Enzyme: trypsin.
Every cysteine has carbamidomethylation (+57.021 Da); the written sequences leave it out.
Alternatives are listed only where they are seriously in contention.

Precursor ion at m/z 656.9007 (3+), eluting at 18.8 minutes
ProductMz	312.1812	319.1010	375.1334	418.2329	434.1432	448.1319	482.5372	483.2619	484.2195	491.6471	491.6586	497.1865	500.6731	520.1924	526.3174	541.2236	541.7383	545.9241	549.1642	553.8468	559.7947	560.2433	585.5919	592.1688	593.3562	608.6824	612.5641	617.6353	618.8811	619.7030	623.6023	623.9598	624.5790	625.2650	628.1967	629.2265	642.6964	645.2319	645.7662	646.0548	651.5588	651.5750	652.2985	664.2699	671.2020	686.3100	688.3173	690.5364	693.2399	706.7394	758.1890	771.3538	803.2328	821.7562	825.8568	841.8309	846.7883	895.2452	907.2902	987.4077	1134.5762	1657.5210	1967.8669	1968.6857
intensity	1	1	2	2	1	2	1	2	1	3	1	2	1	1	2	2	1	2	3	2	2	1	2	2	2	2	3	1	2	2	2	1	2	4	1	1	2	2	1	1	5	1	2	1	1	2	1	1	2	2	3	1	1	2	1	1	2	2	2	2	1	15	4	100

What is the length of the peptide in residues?
A total of 13 residues.

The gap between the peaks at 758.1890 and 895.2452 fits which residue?
Delta = 137.0562; match: histidine (H) (residue mass 137.0589).

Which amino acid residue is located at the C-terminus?
Arginine [R].

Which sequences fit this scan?
  DY[+79.9663]RY[+79.9663]HSDWQMDHR [near certain]

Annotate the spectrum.
y2: 312.1812
y5: 686.3100
y7: 987.4077
b4: 758.1890
b5: 895.2452
b5^2: 448.1319
b6^2: 491.6471
b7^2: 549.1642
b11: 1657.5210
y4-NH3: 541.2236
precursor: 1968.6857

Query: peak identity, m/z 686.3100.
The peak at m/z 686.3100 belongs to y5, i.e. the last 5 residues (QMDHR), charge 1+.

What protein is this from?
Chromodomain-helicase-DNA-binding protein 1 (CHD1, O14646), residues 1657 to 1669.

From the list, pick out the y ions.
y2, y5 and y7.

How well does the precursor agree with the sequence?
Expected m/z 656.9010; deviation -0.5 ppm.